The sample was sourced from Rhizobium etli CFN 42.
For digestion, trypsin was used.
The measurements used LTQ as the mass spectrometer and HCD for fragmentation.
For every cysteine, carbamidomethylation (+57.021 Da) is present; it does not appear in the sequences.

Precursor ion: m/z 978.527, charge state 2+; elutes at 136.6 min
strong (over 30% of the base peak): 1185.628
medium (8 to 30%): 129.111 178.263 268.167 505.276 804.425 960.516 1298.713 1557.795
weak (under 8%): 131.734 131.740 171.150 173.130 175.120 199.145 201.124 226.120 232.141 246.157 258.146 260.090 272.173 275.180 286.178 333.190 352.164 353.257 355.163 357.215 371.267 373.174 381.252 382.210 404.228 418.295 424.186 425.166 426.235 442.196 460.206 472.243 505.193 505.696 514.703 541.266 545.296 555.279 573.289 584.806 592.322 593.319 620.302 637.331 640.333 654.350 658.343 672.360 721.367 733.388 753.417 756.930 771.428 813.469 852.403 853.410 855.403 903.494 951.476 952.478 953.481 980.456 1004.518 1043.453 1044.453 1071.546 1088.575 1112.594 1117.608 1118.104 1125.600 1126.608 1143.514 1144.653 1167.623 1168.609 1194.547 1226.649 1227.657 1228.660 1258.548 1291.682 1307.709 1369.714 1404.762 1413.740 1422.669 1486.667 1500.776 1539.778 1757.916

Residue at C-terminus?
R = arginine.

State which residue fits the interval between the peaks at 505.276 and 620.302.
Measured gap 115.026 versus residue mass 115.027: a match to aspartate (D).

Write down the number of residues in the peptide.
A total of 20 residues.

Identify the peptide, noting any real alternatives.
VVSIGSDLPQGVALDTASAR, probability 0.99

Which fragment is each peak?
- a2, 171.15
- internal SI-CO, 173.13
- y1, 175.12
- b2, 199.15
- internal SI, 201.12
- internal PQ, 226.12
- y2, 246.16
- internal SIG, 258.15
- internal GSD, 260.09
- b3-H2O, 268.17
- b3, 286.18
- y3, 333.19
- internal VSIG, 357.22
- internal IGSD, 373.17
- b4-H2O, 381.25
- internal PQGV, 382.21
- y4, 404.23
- y5, 505.28
- y12-NH3 2+, 584.81
- y12 2+, 593.32
- y6, 620.30
- b7-H2O, 640.33
- b7, 658.34
- y7, 733.39
- b8-H2O, 753.42
- b8, 771.43
- y8, 804.43
- y9, 903.49
- y10, 960.52
- y11-NH3, 1071.55
- y11, 1088.58
- y12-H2O, 1167.62
- y12-NH3, 1168.61
- y12, 1185.63
- y13, 1298.71
- y14, 1413.74
- y15, 1500.78
- y16-H2O, 1539.78
- y16, 1557.80
- y18, 1757.92

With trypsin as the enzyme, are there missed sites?
Count: 0.

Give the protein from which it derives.
Probable acriflavin resistance protein (Transporter protein) (RHE_CH03299, Q2K523), residues 825 to 844.